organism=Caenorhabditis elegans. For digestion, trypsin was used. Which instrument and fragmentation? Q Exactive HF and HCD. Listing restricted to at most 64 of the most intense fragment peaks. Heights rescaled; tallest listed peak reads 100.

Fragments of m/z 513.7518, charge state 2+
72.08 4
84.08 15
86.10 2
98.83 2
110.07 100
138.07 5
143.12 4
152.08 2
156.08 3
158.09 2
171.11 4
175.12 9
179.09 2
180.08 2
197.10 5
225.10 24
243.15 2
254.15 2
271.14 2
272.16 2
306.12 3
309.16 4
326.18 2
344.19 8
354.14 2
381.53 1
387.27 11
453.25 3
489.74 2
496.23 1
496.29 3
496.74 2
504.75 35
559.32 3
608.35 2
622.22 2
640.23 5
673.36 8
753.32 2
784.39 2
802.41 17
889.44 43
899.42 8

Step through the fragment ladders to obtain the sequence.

The precursor's neutral mass is 1025.489 Da, given m/z 513.7518 and charge 2+.

y ladder, starting at 19.018 for water plus a proton, read from the C-terminus:
y1 175.12: +156.10 = R
y3 387.27: +212.15 = a mass that would fit L/I + V
y5 559.32: +172.05 = a mass that would fit D + G
y6 673.36: +114.04 = N
y7 802.41: +129.05 = E
y8 889.44: +87.03 = S
From the final y ion to the full peptide (MH+): 137.06 = H

The b ions, taken from the N-terminus, build up from a proton (1.007):
b2 225.10: +224.09 = a mass that would fit H + S
b3 354.14: +129.04 = E
b? 640.23: +286.09 = a gap that this step does not resolve
b? 753.32: +113.09 = L/I
Last b -> MH+ - H2O (whole peptide): 255.17 = a mass that would fit R + V

Between the cleavages of b 753.32 and y 175.12, by the precursor mass: 99.06 = V

From these steps alone: HSEN[gap 172.05]LVR. L stands for leucine or isoleucine, which have the same mass.

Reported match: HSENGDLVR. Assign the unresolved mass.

GD accounts for the 172.05 gap (calc. 172.048).
Total: 1025.489 Da calculated, 1025.489 Da from the precursor.

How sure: very high
Marked peaks:
imm. V	72.08
imm. L/I	86.10
imm. H	110.07
y1-NH3	158.09
y1	175.12
a2	197.10
b2	225.10
b3	354.14
y3	387.27
prec-H2O++	504.75
y5	559.32
b6-H2O	622.22
b6	640.23
y6	673.36
b7	753.32
y7-H2O	784.39
y7	802.41
y8	889.44